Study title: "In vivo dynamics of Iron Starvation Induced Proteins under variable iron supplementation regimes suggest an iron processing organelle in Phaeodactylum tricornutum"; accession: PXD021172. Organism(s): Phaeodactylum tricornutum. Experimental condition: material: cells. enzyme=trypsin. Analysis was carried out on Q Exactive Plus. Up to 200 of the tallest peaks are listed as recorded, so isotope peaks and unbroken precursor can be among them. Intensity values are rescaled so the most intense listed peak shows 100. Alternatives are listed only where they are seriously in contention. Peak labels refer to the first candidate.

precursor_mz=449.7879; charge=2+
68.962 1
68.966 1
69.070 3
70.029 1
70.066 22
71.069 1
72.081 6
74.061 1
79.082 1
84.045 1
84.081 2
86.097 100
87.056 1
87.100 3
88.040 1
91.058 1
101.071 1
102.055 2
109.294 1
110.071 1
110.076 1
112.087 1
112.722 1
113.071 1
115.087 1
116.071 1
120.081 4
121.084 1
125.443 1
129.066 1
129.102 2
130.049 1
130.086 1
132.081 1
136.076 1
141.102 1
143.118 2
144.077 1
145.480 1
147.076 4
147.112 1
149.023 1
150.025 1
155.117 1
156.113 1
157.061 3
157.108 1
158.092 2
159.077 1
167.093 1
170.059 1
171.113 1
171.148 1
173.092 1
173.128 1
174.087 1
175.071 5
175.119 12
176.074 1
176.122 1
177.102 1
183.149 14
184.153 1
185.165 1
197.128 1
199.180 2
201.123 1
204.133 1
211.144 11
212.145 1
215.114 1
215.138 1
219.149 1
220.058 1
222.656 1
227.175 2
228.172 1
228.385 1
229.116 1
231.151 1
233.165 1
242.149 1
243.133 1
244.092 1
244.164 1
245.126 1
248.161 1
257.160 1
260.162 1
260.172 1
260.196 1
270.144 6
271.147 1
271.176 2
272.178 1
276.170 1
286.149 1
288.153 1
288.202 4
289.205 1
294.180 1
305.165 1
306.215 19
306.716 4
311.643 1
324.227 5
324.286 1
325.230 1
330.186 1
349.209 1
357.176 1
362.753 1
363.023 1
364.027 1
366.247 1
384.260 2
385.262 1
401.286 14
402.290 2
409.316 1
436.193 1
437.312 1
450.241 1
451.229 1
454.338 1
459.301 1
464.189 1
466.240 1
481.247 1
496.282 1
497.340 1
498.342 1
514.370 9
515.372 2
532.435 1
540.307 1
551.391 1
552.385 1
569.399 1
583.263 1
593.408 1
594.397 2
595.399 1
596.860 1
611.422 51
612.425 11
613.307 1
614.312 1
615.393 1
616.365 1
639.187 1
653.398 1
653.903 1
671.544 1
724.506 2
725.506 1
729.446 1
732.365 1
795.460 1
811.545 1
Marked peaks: 86.097 -> imm. L/I, 611.422 -> y5, 70.066 -> imm. P, 306.215 -> y5^2, 401.286 -> y3, 183.149 -> internal IP-CO, 175.119 -> y1, 612.425 -> y5 M+1, 211.144 -> internal IP, 514.370 -> y4, 270.144 -> b3-H2O, 175.071 -> b2, 324.227 -> internal IPI, 147.076 -> a2, 288.202 -> y2, 306.716 -> y5^2 M+1, 157.061 -> b2-H2O, 87.100 -> imm. L/I M+1, 271.176 -> y2-NH3, 594.397 -> y5-NH3, 227.175 -> internal II, 402.290 -> y3 M+1, 384.260 -> y3-NH3, 724.506 -> y6, 199.180 -> internal II-CO, 158.092 -> y1-NH3, 515.372 -> y4 M+1, 437.312 -> internal IPII, 173.128 -> internal SI-CO, 112.087 -> imm. R-NH3, 184.153 -> internal IP-CO M+1, 325.230 -> internal IPI M+1, 201.123 -> internal SI, 212.145 -> internal IP M+1, 271.147 -> b3-H2O M+1, 71.069 -> imm. P M+1, 176.122 -> y1 M+1, 725.506 -> y6 M+1, 595.399 -> y5-NH3 M+1, 157.108 -> y1-H2O, 260.162 -> a3, 288.153 -> b3, 289.205 -> y2 M+1, 811.545 -> y7, 385.262 -> y3-NH3 M+1, 497.340 -> y4-NH3, 176.074 -> b2 M+1, 272.178 -> y2-NH3 M+1, 362.753 -> y6^2
Proposed peptides:
#1 SSIPIILR: 99%
Mods: none | Precursor neutral mass: 897.561 Da